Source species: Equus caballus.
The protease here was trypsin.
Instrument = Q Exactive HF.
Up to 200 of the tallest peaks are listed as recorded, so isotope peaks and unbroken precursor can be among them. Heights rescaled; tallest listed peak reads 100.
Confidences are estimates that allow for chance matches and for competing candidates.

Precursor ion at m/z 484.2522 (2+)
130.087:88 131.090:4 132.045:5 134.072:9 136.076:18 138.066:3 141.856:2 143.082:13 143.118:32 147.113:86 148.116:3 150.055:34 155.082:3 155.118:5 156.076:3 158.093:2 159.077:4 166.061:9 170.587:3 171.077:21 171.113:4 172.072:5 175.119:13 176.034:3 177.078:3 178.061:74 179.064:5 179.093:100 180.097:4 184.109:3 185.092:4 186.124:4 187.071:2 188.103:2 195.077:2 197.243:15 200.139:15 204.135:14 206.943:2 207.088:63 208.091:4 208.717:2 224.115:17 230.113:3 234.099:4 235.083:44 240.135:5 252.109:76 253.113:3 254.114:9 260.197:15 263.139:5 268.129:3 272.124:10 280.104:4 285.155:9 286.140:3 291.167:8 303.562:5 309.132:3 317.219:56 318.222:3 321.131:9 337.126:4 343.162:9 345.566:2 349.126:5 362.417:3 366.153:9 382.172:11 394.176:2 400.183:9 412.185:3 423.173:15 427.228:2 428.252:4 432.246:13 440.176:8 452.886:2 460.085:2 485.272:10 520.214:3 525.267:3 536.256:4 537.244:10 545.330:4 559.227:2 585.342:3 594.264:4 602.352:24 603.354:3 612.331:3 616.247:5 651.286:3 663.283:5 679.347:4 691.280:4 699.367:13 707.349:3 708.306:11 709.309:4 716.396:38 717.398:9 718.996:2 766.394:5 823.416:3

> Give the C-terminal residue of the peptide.
That is lysine (K).

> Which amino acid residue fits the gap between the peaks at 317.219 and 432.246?
The residue matching the gap of 115.027 is aspartate (D), residue mass 115.027.

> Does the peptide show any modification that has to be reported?
Yes. To be listed: carbamidomethylation on the N-terminus.

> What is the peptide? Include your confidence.
* (+57.02)-GHNGLDGLK (prob. 85%)
* other (prob. 15%)

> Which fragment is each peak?
| m/z | ion |
|---|---|
| 130.087 | y1-NH3 |
| 147.113 | y1 |
| 252.109 | b2 |
| 317.219 | y3 |
| 716.396 | y7 |
| 602.352 | y6 |
| 224.115 | a2 |
| 423.173 | b4 |
| 260.197 | y2 |
| 699.367 | y7-NH3 |
| 432.246 | y4 |
| 708.306 | b7 |
| 343.162 | int(GLDG) |
| 366.153 | b3 |
| 717.398 | y7 isotope |
| 400.183 | int(NGLD) |
| 285.155 | int(NGL) |
| 349.126 | b3-NH3 |
| 691.280 | b7-NH3 |
| 536.256 | b5 |
| 131.090 | y1-NH3 isotope |
| 709.309 | b7 isotope |
| 545.330 | y5 |
| 234.099 | b2-H2O |
| 286.140 | int(GLD) |
| 318.222 | y3 isotope |
| 253.113 | b2 isotope |
| 309.132 | int(HNG) |
| 603.354 | y6 isotope |
| 651.286 | b6 |
| 148.116 | y1 isotope |
| 427.228 | y8++ |

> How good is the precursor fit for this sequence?
Compared with the calculated m/z (484.2514), the error amounts to +1.6 ppm.

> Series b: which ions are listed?
b2, b3, b4, b5, b6 and b7.

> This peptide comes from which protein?
Collagen type I alpha 2 chain (COL1A2, F6RTI8), residues 179 to 187.